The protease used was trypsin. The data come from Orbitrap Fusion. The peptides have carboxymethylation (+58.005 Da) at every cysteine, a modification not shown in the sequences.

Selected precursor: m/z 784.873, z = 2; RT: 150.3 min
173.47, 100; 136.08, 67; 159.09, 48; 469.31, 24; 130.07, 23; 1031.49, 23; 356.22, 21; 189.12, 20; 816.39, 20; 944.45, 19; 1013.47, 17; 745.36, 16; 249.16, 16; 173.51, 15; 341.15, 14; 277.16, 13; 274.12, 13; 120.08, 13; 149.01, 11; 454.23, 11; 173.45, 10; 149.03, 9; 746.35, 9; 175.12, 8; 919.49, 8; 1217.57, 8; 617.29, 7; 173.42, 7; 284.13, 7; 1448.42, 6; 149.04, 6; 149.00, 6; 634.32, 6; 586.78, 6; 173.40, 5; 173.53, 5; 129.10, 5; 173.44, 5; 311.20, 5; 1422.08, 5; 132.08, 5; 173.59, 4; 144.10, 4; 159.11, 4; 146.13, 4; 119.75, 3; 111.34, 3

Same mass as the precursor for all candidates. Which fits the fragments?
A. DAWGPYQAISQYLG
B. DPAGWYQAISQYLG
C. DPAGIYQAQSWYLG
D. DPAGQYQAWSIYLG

Choose C, DPAGIYQAQSWYLG. Per candidate, the matched b and y ions number 2 for A, 4 for B, 10 for C and 4 for D.

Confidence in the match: 99%
Peak identities: Imm-Y at 136.08; Imm-W at 159.09; b10 at 1031.49; y2 at 189.12; b8 at 816.39; b9 at 944.45; b10-H2O at 1013.47; b7 at 745.36; IY-CO internal at 249.16; b4 at 341.15; IY internal at 277.16; SW internal at 274.12; b5 at 454.23; b11 at 1217.57; b6 at 617.29; b3 at 284.13